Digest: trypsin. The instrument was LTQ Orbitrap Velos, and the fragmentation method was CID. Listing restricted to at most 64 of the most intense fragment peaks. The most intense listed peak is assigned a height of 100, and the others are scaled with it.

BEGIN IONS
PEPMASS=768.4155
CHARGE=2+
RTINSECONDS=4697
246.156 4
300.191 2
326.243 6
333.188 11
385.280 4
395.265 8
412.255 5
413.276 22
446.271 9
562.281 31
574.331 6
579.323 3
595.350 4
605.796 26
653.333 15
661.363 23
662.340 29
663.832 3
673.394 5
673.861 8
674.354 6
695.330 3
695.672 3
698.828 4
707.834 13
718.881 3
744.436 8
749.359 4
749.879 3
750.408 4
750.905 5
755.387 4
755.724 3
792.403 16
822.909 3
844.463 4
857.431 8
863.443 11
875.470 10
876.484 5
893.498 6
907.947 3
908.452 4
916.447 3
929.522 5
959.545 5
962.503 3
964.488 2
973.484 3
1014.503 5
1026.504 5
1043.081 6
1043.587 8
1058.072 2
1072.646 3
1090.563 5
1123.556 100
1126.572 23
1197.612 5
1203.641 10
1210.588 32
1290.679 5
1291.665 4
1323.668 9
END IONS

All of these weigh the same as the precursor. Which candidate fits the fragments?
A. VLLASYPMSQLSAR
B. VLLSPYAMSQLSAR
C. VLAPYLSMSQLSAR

Option B, VLLSPYAMSQLSAR.

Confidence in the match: 0.99
Peaks accounted for: y10 at 1123.556 | y11 at 1210.588 | y10++ at 562.281 | y12++ at 662.340 | y11++ at 605.796 | y6 at 661.363 | b4 at 413.276 | y7 at 792.403 | y12-H2O++ at 653.333 | y8 at 863.443 | y3 at 333.188 | b8 at 875.470 | b11 at 1203.641 | y4 at 446.271 | y12 at 1323.668 | b7 at 744.436 | b4-H2O at 395.265 | b3 at 326.243 | y5 at 574.331 | b6 at 673.394 | y9 at 1026.504 | b12 at 1290.679 | b10 at 1090.563 | y2 at 246.156 | a4 at 385.280 | b9 at 962.503 | y13++ at 718.881